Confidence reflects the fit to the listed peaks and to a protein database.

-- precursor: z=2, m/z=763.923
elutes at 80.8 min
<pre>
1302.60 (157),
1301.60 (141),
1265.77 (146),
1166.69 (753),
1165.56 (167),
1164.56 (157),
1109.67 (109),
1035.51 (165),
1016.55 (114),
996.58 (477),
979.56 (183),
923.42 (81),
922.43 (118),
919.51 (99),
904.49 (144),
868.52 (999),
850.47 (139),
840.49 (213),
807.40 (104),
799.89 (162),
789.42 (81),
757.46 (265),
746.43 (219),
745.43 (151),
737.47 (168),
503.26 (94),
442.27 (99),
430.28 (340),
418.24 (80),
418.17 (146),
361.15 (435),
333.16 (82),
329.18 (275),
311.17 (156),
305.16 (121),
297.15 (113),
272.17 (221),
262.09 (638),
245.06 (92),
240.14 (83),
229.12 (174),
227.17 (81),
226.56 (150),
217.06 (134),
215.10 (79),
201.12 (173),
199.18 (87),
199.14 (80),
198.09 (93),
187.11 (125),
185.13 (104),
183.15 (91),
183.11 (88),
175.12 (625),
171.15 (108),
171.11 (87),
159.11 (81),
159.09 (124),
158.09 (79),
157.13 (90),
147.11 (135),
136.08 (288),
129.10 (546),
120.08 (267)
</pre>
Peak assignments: 175.12 = y1; 430.28 = y4; 868.52 = y8; 996.58 = y9; 1109.67 = y10; 1166.69 = y11; 1265.77 = y12; 262.09 = b2; 361.15 = b3; 418.17 = b4; 158.09 = y1-NH3; 979.56 = y9-NH3; 198.09 = b2-CH4SO; 245.06 = b2-NH3; 297.15 = b3-CH4SO; 333.16 = a3; 171.11 = internal GI; 171.15 = internal VV-CO; 199.14 = internal VV; 199.18 = internal LL-CO; 201.12 = internal LD-CO; 227.17 = internal LL; 229.12 = internal LD
Interpretation: M(ox)NVGIQPLLDGVVR 0.99
Explained intensity: 49%
Cleavages seen: 7 of 13
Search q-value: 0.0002
Measured neutral mass: 1525.831 Da
Residues whose order the peaks leave open: M1-N2, P7-D10, G11-V13

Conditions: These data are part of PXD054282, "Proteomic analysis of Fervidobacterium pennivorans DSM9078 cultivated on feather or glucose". Species of origin: Fervidobacterium pennivorans DSM 9078. The digestion used trypsin. The peptides were measured on Orbitrap Exploris 480.